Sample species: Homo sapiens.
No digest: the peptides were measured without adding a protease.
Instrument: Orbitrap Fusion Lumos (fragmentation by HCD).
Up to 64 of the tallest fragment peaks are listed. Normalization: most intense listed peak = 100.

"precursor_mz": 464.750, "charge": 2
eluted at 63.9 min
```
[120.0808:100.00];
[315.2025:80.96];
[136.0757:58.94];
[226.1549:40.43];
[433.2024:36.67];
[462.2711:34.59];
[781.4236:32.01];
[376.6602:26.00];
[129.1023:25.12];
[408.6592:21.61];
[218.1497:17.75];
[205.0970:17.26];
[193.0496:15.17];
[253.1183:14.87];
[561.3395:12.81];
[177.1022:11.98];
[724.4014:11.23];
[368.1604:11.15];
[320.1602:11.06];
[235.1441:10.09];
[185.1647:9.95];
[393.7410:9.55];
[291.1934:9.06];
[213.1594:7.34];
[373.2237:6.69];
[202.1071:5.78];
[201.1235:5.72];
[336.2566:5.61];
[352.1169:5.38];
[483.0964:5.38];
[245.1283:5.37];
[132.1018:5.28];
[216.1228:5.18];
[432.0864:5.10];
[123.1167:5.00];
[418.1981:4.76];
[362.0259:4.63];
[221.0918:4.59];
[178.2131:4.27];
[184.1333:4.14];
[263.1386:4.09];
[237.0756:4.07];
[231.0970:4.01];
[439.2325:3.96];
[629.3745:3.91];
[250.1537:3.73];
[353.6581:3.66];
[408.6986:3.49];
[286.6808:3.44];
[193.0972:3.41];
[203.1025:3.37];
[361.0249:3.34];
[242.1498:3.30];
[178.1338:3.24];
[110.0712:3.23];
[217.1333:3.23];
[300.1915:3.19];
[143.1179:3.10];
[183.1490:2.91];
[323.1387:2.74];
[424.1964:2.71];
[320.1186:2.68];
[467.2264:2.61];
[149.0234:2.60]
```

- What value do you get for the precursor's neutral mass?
  (m/z − 1.00728) × 2 = 927.485 Da.

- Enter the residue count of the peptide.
  Residues: 8.

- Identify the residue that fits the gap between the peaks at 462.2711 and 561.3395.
  Observed 99.0684, residue mass 99.0684, matched to valine (V).

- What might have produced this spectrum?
  FGYVFPKA
Confidence in the match: 99%

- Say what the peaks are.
  120.0808 = F immonium; 136.0757 = Y immonium; 177.1022 = a2; 193.0972 = int GY-CO; 201.1235 = y2-NH3; 205.0970 = b2; 217.1333 = int FP-CO; 218.1497 = y2; 221.0918 = int GY; 226.1549 = int PK; 235.1441 = int YV-CO; 245.1283 = int FP; 263.1386 = int YV; 315.2025 = y3; 320.1602 = int GYV; 368.1604 = b3; 373.2237 = int FPK; 439.2325 = a4; 462.2711 = y4; 467.2264 = b4; 561.3395 = y5; 724.4014 = y6; 781.4236 = y7

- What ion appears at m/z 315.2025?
  m/z 315.2025: y3, the last 3 residues (PKA), charge 1+.

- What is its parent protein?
  Apolipoprotein B-100 (APOB, P04114), residues 3270 to 3277.

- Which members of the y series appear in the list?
  y2, y3, y4, y5, y6 and y7.